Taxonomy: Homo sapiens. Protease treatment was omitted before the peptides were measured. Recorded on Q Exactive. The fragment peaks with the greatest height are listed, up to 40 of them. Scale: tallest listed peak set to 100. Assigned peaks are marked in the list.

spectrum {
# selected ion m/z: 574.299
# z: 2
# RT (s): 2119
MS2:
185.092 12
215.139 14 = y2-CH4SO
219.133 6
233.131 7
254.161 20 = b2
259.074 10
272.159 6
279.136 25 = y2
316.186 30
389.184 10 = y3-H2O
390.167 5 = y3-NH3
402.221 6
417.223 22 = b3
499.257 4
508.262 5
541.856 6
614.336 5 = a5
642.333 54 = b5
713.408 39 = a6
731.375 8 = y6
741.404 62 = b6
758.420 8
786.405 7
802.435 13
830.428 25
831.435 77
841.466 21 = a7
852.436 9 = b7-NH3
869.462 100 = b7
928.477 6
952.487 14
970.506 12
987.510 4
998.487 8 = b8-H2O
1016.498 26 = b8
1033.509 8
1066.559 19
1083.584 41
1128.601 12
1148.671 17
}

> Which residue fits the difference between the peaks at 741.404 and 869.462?
A gap of 128.058 fits glutamine (Q), residue mass 128.059.

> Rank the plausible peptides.
RPYPQVQM[Oxidation]L
ID confidence: very strong